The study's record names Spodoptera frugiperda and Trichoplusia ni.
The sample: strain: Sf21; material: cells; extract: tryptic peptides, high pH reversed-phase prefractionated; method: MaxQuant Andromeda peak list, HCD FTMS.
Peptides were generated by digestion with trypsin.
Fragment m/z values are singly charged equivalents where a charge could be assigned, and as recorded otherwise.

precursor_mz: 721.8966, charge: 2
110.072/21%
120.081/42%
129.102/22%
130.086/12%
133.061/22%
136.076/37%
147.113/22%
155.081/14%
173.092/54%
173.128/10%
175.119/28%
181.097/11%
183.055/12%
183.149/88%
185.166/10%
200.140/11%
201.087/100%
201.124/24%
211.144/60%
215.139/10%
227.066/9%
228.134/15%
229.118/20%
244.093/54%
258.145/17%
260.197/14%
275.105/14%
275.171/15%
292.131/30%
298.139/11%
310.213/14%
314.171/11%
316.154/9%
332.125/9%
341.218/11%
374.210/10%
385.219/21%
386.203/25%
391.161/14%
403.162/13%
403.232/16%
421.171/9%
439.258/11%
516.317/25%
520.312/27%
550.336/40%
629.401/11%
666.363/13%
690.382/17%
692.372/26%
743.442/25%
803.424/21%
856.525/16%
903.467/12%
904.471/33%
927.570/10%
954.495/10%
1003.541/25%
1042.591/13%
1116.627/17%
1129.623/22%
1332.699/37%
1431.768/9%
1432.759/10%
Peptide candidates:
* AELSDALNLLQQK (prob. 99%)
Chemical formula: C62H107N17O22
Calculated monoisotopic mass: 1441.7777 Da
Error: +0.7 ppm
Intensity explained: 32%
Cleavages seen: 11 of 12
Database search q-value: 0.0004
Taxon: Spodoptera frugiperda
Order not shown by the fragments: A1-E2
Peak identities: 147.11: y1; 275.17: y2; 403.23: y3; 516.32: y4; 629.40: y5; 743.44: y6; 856.53: y7; 927.57: y8; 1042.59: y9; 1129.62: y10; 201.09: b2; 314.17: b3; 129.10: y1-H2O; 130.09: y1-NH3; 258.15: y2-NH3; 385.22: y3-H2O; 386.20: y3-NH3; 173.09: a2; 341.22: LNL internal